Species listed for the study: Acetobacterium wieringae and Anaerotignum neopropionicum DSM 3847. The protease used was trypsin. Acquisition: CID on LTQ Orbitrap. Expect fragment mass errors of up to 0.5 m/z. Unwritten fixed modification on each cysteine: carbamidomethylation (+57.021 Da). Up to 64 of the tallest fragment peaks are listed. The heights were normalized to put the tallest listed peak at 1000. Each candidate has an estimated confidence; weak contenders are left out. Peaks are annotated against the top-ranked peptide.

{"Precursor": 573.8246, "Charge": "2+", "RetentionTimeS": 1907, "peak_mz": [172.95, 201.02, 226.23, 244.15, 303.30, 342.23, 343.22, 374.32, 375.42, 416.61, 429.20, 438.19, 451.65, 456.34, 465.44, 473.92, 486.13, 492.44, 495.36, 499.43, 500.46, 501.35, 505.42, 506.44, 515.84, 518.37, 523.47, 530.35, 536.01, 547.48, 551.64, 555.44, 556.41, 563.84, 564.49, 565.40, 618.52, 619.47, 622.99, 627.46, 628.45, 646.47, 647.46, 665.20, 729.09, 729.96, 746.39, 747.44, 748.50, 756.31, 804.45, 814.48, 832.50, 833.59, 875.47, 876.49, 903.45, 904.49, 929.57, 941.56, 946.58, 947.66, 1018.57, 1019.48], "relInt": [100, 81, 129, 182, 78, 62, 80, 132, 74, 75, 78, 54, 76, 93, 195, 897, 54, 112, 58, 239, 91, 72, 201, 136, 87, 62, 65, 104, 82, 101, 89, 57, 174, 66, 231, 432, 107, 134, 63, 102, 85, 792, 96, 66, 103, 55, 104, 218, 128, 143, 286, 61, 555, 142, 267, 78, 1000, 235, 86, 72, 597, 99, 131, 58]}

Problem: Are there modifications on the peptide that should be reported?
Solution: None to report.

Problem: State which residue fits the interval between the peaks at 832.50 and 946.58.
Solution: Measured gap 114.08 versus residue mass 114.04: a match to asparagine (N).

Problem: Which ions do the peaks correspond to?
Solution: b2 (201.02), y2-H2O (226.23), y2 (244.15), y3 (343.22), y7 2+ (473.92), y4 (499.43), y4 M+1 (500.46), y8 2+ (530.35), y5 (646.47), y5 M+1 (647.46), b6 (804.45), y6-H2O (814.48), y6 (832.50), y6 M+1 (833.59), b7 (903.45), b7 M+1 (904.49), y7-NH3 (929.57), y7 (946.58), y7 M+1 (947.66)

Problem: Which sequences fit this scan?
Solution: SLNWFRVPK, secure

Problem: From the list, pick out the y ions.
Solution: y2, y3, y4, y5, y6, y7 and y8.

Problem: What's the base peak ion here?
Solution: The ion b7 gives the peak at m/z 903.45; it corresponds to the first 7 residues (SLNWFRV), charge 1+.

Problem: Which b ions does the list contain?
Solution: b2, b6 and b7.